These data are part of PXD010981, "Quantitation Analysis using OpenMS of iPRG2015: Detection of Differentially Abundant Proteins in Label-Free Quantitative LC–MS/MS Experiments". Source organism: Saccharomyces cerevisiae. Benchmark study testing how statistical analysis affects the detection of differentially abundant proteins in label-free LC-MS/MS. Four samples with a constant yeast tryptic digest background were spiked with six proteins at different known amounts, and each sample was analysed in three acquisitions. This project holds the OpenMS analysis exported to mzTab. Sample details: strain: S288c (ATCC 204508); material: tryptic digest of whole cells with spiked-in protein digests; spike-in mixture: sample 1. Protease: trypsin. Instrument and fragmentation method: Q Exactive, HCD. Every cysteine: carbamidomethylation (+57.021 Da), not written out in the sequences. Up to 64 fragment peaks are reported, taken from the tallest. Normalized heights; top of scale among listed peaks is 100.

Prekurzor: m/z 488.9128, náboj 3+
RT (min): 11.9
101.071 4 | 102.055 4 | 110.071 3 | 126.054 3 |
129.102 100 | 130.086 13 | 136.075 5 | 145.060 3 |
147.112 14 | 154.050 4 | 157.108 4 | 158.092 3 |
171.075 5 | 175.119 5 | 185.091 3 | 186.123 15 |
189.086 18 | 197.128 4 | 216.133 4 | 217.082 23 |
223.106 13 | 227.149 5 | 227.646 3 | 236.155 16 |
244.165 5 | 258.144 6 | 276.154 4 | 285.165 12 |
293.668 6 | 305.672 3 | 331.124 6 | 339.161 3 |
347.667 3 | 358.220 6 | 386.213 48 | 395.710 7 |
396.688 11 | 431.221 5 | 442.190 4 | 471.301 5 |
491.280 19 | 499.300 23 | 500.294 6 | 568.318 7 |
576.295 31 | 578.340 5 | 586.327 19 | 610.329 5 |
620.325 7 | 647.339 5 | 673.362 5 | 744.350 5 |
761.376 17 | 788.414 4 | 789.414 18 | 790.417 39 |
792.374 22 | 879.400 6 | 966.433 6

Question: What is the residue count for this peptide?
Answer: Residues: 13.

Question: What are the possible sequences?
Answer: RQTISSGDESKEK
Certainty: 0.99
Could also be: none close

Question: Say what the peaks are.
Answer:
m/z 101.071: imm Q
m/z 102.055: imm E
m/z 129.102: y1-H2O
m/z 130.086: y1-NH3
m/z 147.112: y1
m/z 258.144: y2-H2O
m/z 276.154: y2
m/z 285.165: b2
m/z 293.668: b5 2+
m/z 358.220: a3
m/z 386.213: b3
m/z 396.688: y7 2+
m/z 471.301: a4
m/z 491.280: y4
m/z 499.300: b4
m/z 568.318: b5-H2O
m/z 586.327: b5
m/z 620.325: y5
m/z 673.362: b6
m/z 792.374: y7
m/z 879.400: y8
m/z 966.433: y9